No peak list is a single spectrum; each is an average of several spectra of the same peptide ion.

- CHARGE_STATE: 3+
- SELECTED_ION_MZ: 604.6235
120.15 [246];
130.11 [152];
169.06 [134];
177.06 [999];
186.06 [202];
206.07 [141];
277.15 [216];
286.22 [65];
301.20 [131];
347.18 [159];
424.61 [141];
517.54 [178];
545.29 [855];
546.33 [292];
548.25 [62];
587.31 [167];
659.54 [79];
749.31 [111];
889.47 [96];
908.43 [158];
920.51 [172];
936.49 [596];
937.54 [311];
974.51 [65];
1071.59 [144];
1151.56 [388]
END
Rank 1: GFAAEGQSQNNYLN[+0.9840]GLK (prob. 85%)
Modified residues: deamidation on N14; Calculated monoisotopic mass: 1810.8486 Da; Bonds covered: 4 of 16; Species: Escherichia coli
Fragment ions: 120.15 imm F, 130.11 y1-NH3+, 177.06 a2+, 347.18 b4+, 545.29 y5+, 546.33 y5+ M+1, 936.49 y8+, 937.54 y8+ M+1, 1151.56 y10+

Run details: The sample was taken from Escherichia coli. How were the ions fragmented? By HCD. Fragment m/z values are accurate only to about 0.5.